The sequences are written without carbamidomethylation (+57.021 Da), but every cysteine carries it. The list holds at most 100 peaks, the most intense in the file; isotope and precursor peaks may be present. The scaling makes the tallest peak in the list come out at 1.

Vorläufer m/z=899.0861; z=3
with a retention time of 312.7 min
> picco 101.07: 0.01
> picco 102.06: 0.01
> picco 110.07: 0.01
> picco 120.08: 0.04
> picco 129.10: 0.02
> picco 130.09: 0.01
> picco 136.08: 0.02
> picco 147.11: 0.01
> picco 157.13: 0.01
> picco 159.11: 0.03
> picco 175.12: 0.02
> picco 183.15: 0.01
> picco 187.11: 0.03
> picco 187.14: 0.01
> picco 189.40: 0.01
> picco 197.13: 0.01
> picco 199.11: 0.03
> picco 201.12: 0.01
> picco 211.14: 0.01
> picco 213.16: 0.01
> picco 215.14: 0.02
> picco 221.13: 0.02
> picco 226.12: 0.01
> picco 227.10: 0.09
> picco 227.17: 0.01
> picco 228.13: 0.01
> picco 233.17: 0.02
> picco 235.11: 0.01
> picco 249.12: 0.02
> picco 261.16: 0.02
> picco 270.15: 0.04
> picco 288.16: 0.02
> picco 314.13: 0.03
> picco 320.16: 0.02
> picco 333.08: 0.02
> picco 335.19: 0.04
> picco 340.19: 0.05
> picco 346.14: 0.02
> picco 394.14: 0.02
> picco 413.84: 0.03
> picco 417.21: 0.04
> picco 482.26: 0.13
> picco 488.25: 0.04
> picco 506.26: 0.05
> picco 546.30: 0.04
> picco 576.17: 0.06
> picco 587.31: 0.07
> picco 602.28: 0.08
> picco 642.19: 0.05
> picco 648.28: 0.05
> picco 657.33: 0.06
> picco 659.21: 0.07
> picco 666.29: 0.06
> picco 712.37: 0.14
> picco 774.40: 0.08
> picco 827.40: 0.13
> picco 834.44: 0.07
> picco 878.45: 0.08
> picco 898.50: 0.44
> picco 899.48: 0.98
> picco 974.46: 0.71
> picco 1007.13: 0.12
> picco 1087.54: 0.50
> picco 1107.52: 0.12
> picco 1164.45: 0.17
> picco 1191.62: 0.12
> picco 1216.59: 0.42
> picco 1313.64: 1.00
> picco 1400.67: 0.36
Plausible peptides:
  SVTFACGDNETLSPELFDMVFSTK (very strong)
PTMs: only the fixed ones | Calculated monoisotopic mass: 2694.2193 Da | Mass error: +6.4 ppm | Backbone bonds with an ion: 14 of 23 | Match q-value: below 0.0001 | Order taken from the database: S1-V2, F4-A5, G7-L12, M19-V20, S22-T23
Labelled peaks:
- E immonium, 102.06
- F immonium, 120.08
- y1-H2O, 129.10
- y1-NH3, 130.09
- y1, 147.11
- a2, 159.11
- b2, 187.11
- int TL-CO, 187.14
- int TL-H2O, 197.13
- int PE-CO, 199.11
- int VT, 201.12
- int TL, 215.14
- int TF-CO, 221.13
- int PE, 227.10
- int LF-CO, 233.17
- int FS, 235.11
- int TF, 249.12
- int LF, 261.16
- b3-H2O, 270.15
- b3, 288.16
- int SPE, 314.13
- int TFA, 320.16
- int CGD, 333.08
- y3, 335.19
- int PEL, 340.19
- int DMV, 346.14
- int FDM, 394.14
- b4-H2O, 417.21
- y4, 482.26
- b5-H2O, 488.25
- b5, 506.26
- int PELFD, 602.28
- b6-H2O, 648.28
- y11(2+), 657.33
- b6, 666.29
- y6, 712.37
- y7, 827.40
- y8, 974.46
- y9, 1087.54
- b11-H2O, 1164.45
- y10, 1216.59
- y11, 1313.64
- y12, 1400.67

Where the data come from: Organisms in this study: Homo sapiens and Toxoplasma gondii RH. The sample: strain: RH AP2XII-1 mAID / AP2XI-2 mAID; material: infected human foreskin fibroblast cells; genotype: AP2XII-1 and AP2XI-2 conditional double knockdown (auxin-inducible degron); treatment: indole-3-acetic acid (AP2 depletion); time: 48 h; medium: DMEM with 10% fetal bovine serum. Enzymatic digestion was performed using trypsin. Mass spectrometer: Q Exactive HF.